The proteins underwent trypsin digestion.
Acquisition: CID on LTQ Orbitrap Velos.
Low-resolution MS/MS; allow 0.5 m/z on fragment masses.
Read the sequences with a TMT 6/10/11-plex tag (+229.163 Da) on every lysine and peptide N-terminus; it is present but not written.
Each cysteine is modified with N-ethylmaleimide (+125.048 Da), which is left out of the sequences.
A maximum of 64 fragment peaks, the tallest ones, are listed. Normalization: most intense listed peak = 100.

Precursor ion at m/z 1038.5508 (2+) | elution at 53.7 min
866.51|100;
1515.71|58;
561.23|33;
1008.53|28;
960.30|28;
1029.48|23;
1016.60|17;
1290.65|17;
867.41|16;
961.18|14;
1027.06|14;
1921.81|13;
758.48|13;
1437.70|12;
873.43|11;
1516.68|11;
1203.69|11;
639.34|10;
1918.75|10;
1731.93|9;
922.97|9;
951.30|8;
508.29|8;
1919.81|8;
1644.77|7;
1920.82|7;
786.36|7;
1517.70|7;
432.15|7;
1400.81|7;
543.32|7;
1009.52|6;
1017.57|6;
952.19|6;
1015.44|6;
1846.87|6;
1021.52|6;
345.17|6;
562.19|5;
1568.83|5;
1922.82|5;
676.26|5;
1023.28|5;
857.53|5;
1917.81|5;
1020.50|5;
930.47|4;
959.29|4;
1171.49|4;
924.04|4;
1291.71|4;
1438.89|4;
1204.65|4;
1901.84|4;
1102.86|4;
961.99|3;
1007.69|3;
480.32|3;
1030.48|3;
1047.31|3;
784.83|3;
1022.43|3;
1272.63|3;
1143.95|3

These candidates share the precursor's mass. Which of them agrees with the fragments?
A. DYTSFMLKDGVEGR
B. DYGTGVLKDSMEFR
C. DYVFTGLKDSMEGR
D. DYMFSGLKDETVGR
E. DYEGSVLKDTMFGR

D

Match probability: 0.99
Assigned peaks:
432.15: y4
561.23: y5 +E
676.26: y6 +D
1203.69: y9 +GLK
1290.65: y10 +S
1437.70: y11 +F
1568.83: y12 +M
784.83: y12^2
1731.93: y13 +Y
866.51: y13^2
345.17: b1 +D
508.29: b2 +Y
639.34: b3 +M
786.36: b4 +F
873.43: b5 +S
930.47: b6 +G
1400.81: b8 +LK
1515.71: b9 +D
1644.77: b10 +E
922.97: b12^2 +TV
1901.84: b13 +G
543.32: y5-H2O
1016.60: y7-NH3
1272.63: y10-H2O
857.53: y13-H2O^2
480.32: a2
758.48: a4 or b9^2
1029.48: precursor-H2O^2
562.19: y5 M+1
1017.57: y7-NH3 M+1
1204.65: y9 M+1
1291.71: y10 M+1
1438.89: y11 M+1
1516.68: b9 M+1